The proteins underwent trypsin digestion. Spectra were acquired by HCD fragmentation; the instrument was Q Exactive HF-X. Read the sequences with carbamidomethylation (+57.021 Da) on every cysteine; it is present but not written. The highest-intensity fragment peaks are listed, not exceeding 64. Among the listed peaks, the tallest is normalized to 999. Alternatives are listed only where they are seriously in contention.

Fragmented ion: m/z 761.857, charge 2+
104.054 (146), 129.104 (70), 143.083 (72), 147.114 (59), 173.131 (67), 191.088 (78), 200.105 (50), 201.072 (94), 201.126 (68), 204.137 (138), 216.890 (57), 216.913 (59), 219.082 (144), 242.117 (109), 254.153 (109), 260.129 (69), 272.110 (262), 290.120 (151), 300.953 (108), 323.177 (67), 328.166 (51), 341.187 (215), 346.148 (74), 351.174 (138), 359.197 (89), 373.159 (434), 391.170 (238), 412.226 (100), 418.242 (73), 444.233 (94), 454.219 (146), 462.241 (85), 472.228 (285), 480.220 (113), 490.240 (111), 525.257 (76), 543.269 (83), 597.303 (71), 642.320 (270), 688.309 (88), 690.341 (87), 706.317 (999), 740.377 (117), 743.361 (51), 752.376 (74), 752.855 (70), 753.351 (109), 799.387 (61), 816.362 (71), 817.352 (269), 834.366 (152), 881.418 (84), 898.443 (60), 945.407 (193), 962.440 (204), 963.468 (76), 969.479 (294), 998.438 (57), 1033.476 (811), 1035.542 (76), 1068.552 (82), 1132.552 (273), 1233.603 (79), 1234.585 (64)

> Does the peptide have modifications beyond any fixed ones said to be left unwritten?
Yes. Modification(s): oxidation on M12.

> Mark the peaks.
147.114: y1 +K; 204.137: y2 +G; 351.174: y3 +M(ox); 480.220: y4 +E; 706.317: y6 +PE; 962.440: y8 +QQ; 1033.476: y9 +A; 1132.552: y10 +V; 1233.603: y11 +T; 219.082: b2 +MS; 290.120: b3 +A; 391.170: b4 +T; 490.240: b5 +V; 129.104: y1-H2O; 642.320: y6-CH4SO; 688.309: y6-H2O; 816.362: y7-H2O; 817.352: y7-NH3; 898.443: y8-CH4SO; 945.407: y8-NH3; 969.479: y9-CH4SO; 1068.552: y10-CH4SO; 201.072: b2-H2O; 272.110: b3-H2O; 373.159: b4-H2O; 472.228: b5-H2O; 543.269: b6-H2O; 799.387: b8-H2O; 191.088: a2; 462.241: a5; 752.855: p-H2O++; 753.351: p-NH3++; 173.131: TV-CO internal; 200.105: AQ internal; 201.126: TV internal; 242.117: SAT-H2O internal; 260.129: SAT internal; 328.166: AQQ internal; 359.197: SATV internal; 104.054: imm. M

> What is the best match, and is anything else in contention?
MSATVAQQPEEM(ox)GK [99%]

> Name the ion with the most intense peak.
That's y6 at m/z 706.317, in other words the last 6 residues (PEEMGK), charge 1+.

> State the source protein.
D-ribose ABC transporter substrate-binding protein (RAK27_09695, A0AAW9K6B9, Carnobacterium maltaromaticum), residues 254 to 267.

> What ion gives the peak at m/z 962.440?
The peak at m/z 962.440 belongs to y8, i.e. the last 8 residues (QQPEEMGK), charge 1+.

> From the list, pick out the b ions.
b2, b3, b4 and b5.